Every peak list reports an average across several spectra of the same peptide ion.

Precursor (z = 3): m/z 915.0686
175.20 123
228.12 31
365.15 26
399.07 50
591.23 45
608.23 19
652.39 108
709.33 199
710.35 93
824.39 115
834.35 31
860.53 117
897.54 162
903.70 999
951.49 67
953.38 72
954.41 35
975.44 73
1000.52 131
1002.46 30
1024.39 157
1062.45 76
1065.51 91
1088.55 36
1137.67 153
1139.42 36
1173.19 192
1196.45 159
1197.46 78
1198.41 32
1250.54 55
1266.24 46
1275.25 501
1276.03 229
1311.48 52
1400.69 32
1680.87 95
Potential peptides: {"GHGFAHRPQSVEEDGDAEDAFNAMR": "99%"}
Molecular formula: C114H167N37O41S
Calculated mass: 2742.1841 Da
Share of listed intensity explained: 52%
Backbone bonds with an ion: 12 of 24
Explained peaks:
175.20 123 y1
228.12 31 ?
365.15 26 ?
399.07 50 b4
591.23 45 ?
608.23 19 ?
652.39 108 b12^2
709.33 199 y6
710.35 93 y6 isotope
824.39 115 y7
834.35 31 ?
860.53 117 b16^2 or b8
897.54 162 ?
903.70 999 ?
951.49 67 b18-18^2
953.38 72 y8
954.41 35 y8 isotope
975.44 73 ?
1000.52 131 ?
1002.46 30 ?
1024.39 157 y9
1062.45 76 ?
1065.51 91 ?
1088.55 36 ?
1137.67 153 y20^2
1139.42 36 y10
1173.19 192 y21^2
1196.45 159 y11
1197.46 78 y11 isotope
1198.41 32 ?
1250.54 55 ?
1266.24 46 y23-18^2
1275.25 501 y23^2
1276.03 229 ?
1311.48 52 y12
1400.69 32 ?
1680.87 95 ?

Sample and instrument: The sample derives from Zea mays. Dissociation method: HCD. Fragment m/z values are accurate only to about 0.5.